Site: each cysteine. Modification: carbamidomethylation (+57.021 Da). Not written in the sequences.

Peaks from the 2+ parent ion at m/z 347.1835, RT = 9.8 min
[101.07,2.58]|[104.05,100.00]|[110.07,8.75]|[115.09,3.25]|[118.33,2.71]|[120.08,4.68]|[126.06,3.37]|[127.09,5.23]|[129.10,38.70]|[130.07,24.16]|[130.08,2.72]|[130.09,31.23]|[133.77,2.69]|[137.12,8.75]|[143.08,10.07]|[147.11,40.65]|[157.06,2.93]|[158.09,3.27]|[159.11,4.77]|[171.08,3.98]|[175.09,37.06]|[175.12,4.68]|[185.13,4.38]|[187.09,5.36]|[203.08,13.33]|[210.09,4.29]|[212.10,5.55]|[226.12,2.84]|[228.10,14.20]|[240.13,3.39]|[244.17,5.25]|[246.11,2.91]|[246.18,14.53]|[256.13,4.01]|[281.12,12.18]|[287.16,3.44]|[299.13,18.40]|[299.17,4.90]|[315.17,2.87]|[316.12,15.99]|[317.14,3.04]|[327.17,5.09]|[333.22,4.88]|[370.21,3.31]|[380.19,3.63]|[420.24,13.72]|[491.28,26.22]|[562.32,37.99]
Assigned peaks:
m/z 147.11: y1
m/z 246.18: y2
m/z 333.22: y3
m/z 420.24: y4
m/z 491.28: y5
m/z 562.32: y6
m/z 203.08: b2
m/z 129.10: y1-H2O
m/z 130.09: y1-NH3
m/z 175.09: a2
m/z 115.09: internal-AA-CO
m/z 143.08: internal-AA
m/z 228.10: internal-ASS-H2O
m/z 246.11: internal-ASS
m/z 317.14: internal-AASS
m/z 104.05: imm(M)
Assignment: MAASSVK
ID confidence: 0.99
PTMs: none
Molecular formula: C28H52N8O10S
Calculated mass: 692.3527 Da
Error: -0.4 ppm
Matched intensity: 67%
Bonds covered: 6 of 6
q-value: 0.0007
Neutral mass: 692.352 Da
Residues the ladder does not order: none

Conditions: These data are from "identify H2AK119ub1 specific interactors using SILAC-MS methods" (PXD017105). The sample was prepared from Homo sapiens. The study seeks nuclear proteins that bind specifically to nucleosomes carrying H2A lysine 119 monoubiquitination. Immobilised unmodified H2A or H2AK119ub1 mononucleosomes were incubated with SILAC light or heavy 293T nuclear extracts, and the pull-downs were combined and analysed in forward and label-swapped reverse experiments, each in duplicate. The protein sample was treated with trypsin for digestion. How were the spectra acquired? On Q Exactive, using HCD.